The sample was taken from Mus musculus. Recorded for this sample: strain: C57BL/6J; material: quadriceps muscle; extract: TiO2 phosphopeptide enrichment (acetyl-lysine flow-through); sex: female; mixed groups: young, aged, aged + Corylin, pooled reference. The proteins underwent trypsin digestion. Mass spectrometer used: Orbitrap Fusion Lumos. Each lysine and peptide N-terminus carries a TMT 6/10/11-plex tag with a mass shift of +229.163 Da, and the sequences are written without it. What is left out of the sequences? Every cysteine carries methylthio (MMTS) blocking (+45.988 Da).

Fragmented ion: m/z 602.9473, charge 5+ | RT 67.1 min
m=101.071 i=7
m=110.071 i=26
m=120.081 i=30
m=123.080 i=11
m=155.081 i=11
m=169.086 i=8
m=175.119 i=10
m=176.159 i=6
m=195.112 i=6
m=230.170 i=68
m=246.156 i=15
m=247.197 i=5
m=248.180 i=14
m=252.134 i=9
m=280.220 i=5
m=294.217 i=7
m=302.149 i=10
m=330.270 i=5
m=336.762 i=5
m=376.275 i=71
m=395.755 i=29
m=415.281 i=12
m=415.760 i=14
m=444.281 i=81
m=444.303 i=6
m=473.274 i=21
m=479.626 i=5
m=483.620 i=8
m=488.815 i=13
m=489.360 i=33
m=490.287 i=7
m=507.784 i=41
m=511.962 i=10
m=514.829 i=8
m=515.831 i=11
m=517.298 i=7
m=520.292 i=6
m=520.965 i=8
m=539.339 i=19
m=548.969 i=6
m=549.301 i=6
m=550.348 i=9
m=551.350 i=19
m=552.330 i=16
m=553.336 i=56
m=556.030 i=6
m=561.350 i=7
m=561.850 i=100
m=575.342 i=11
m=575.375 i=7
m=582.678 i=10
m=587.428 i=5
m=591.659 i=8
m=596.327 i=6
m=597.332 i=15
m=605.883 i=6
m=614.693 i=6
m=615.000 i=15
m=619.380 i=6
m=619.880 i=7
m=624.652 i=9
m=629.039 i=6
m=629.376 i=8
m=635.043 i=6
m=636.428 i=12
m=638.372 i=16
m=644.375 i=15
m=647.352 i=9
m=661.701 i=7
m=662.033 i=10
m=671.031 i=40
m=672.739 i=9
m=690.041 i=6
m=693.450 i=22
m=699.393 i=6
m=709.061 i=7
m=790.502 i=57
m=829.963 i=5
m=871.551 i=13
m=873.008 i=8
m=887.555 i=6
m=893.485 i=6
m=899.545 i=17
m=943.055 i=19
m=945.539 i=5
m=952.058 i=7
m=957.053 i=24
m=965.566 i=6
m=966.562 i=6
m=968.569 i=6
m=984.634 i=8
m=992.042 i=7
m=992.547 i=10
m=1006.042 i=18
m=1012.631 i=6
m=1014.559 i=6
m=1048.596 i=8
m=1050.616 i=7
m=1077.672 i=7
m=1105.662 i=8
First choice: KQDDS(ph)PPRPIIGPALPPGFIK
Assignment confidence: confident, 99%
Modified residues: phosphorylation on S5
Error: -0.8 ppm
Intensity explained: 45%
Source protein: GPALPP motifs-containing protein 1 (Gpalpp1, Q69ZC8)
Order not fixed by the main ion series: Q2-D3, S5-I11
Peaks accounted for: 376.28 y1, 489.36 y2, 636.43 y3, 693.45 y4, 790.50 y5, 395.76 y5++, 887.56 y6, 444.28 y6++, 587.43 b1, 294.22 b1++, 415.76 b3++, 945.54 b4, 473.27 b4++, 893.49 b11++, 615.00 b12+++, 647.35 b13+++, 1006.04 b14++, 671.03 b14+++, 1014.56 b5-H3PO4, 507.78 b5-H3PO4++, 873.01 b12-H3PO4++, 957.05 b14-H3PO4++, 252.13 internal PPG, 302.15 internal PGF, 561.35 internal PPRPI, 101.07 immonium Q, 120.08 immonium F, 230.17 intact tag